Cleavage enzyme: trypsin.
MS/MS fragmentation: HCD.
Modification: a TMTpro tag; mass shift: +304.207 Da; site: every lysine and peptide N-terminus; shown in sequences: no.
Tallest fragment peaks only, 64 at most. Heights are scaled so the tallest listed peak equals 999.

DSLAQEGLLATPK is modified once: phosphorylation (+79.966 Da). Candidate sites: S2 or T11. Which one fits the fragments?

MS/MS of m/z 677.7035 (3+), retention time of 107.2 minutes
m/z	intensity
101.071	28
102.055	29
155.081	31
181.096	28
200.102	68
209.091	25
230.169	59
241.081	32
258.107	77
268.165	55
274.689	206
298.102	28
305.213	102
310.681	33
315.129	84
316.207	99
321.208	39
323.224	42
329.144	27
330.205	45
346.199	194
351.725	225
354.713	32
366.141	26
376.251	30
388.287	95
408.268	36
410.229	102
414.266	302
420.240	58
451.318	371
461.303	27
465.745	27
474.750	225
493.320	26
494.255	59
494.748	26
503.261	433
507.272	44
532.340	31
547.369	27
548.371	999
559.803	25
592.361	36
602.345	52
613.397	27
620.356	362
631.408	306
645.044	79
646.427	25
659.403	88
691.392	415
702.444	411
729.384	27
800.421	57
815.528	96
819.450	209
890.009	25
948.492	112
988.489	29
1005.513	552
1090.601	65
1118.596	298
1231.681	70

The site is T11, and the peptide is written DSLAQEGLLAT(ph)PK. Compatible with b3 at 620.356, b4 at 691.392 and b7 at 1005.513: T11. Not compatible: S2.

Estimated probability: 99%
Explained peaks: immonium Q at 101.071; immonium E at 102.055; internal-AQ at 200.102; internal-QE at 258.107; y2^2+ at 274.689; cleaved tag at 305.213; internal-QEG at 315.129; y3-98^2+ at 316.207; internal-AQE at 329.144; y4-98^2+ at 351.725; internal-LAT(ph) at 366.141; y5-98^2+ at 408.268; b1 at 420.240; y1 at 451.318; y7-98^2+ at 493.320; b2 at 507.272; y2 at 548.371; a3 at 592.361; b3-18 at 602.345; b3 at 620.356; y3-98 at 631.408; precursor-98^3+ at 645.044; b4 at 691.392; y4-98 at 702.444; y3 at 729.384; y4 at 800.421; y5-98 at 815.528; b5 at 819.450; b6 at 948.492; b7-17 at 988.489; b7 at 1005.513; a8 at 1090.601; b8 at 1118.596; b9 at 1231.681